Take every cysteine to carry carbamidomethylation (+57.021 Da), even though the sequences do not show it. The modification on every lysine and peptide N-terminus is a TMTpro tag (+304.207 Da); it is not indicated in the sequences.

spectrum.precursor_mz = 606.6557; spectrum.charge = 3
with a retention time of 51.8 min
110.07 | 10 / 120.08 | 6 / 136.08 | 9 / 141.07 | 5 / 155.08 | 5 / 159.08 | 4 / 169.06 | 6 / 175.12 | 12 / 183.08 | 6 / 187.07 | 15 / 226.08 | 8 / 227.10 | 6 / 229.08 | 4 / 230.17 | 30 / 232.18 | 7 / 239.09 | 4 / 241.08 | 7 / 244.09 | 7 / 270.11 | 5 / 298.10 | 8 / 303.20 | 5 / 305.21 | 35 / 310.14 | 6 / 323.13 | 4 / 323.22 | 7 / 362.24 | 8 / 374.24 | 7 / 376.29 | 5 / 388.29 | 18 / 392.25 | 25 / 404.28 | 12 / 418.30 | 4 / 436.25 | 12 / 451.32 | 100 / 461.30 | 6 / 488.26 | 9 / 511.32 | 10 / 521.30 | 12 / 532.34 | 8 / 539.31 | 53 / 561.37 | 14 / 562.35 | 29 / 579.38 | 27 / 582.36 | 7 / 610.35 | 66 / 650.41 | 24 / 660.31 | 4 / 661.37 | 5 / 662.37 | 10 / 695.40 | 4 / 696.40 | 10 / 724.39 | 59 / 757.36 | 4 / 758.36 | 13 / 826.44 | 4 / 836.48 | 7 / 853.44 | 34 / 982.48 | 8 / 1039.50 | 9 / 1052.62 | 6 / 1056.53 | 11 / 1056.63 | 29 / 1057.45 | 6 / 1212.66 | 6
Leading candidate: SFANEEGEAQK (high)
Modified residues: only the fixed ones
Monoisotopic mass: 1816.9452 Da
Cleavages seen: 10 of 10
Taxon: Mus musculus
Stretches of unproven order: none
Marked peaks: 451.32 -> y1 +K; 579.38 -> y2 +Q; 650.41 -> y3 +A; 836.48 -> y5 +GE; 392.25 -> b1 +S; 539.31 -> b2 +F; 610.35 -> b3 +A; 724.39 -> b4 +N; 853.44 -> b5 +E; 982.48 -> b6 +E; 1039.50 -> b7 +G; 561.37 -> y2-H2O; 562.35 -> y2-NH3; 521.30 -> b2-H2O; 511.32 -> a2; 582.36 -> a3; 696.40 -> a4; 159.08 -> internal-EG-CO; 169.06 -> internal-EG-H2O; 187.07 -> internal-EG; 226.08 -> internal-NE-H2O; 244.09 -> internal-NE; 120.08 -> Imm-F; 305.21 -> whole tag

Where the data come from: The sample under study is from Mus musculus. Sample details: material: chondrocytes; extract: total protein (unenriched); fraction: 08. Protein cleavage by trypsin. Acquisition was done on Orbitrap Fusion Lumos.